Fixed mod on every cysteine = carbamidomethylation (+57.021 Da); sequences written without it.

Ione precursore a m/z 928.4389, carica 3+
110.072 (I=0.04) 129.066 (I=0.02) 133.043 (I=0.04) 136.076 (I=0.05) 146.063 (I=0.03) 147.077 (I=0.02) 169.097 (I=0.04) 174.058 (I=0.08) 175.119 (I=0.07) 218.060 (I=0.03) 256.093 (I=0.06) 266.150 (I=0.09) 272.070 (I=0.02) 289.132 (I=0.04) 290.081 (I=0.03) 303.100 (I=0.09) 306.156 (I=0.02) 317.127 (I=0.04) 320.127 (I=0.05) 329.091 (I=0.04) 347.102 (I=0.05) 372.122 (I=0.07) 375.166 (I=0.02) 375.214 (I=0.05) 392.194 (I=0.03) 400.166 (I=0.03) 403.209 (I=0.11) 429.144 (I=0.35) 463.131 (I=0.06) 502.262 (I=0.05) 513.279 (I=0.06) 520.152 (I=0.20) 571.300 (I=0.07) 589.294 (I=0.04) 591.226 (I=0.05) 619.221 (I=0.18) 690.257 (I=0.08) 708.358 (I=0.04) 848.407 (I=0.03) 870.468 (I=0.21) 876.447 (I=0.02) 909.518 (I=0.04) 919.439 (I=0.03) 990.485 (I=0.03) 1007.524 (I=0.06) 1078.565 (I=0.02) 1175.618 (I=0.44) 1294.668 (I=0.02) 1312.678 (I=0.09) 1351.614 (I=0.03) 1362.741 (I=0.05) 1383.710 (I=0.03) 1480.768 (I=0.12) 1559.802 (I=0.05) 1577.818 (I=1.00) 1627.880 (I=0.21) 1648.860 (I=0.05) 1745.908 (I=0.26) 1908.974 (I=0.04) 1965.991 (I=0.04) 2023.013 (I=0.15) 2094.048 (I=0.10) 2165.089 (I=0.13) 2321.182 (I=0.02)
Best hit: (+42.01)-MECGVAAGGYPAPPAHPAHPALSPTER (confidence 99%)
Modifications: acetylation on the N-terminus
Elemental formula: C121H183N35O37S2
Monoisotopic mass: 2782.2956 Da
Precursor mass error: -0.2 ppm
Matched intensity: 78%
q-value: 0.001
Annotation:
110.072	immonium H
129.066	int(AG)
133.043	immonium C(cam)
136.076	immonium Y
146.063	a1
169.097	int(PA)
174.058	b1
175.119	y1
218.060	int(CG)
266.150	int(PAP)
272.070	int(EC-18)
290.081	int(EC)
303.100	b2
306.156	int(PAH)
317.127	int(CGV)
329.091	int(ECG-18)
347.102	int(ECG)
375.166	int(GGYP)
403.209	int(PPAH)
463.131	b3
502.262	y4
520.152	b4
571.300	int(PAPPAH)
589.294	y5
591.226	a5
619.221	b5
690.257	b6
870.468	y8
1007.524	y9
1078.565	y10
1175.618	y11
1294.668	y12-18
1312.678	y12
1383.710	y13
1480.768	y14
1559.802	y15-18
1577.818	y15
1648.860	y16
1745.908	y17
1908.974	y18
1965.991	y19
2023.013	y20
2094.048	y21
2165.089	y22
2321.182	y24

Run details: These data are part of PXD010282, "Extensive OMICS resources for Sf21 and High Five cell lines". Species in the dataset: Spodoptera frugiperda and Trichoplusia ni. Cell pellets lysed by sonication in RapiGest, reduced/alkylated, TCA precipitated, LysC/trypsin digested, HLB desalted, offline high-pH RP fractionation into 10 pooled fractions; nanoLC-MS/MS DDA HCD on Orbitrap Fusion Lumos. Peptides were generated by digestion with trypsin. The peak lists were processed by MaxQuant, which moves fragments of known charge to their 1+ m/z.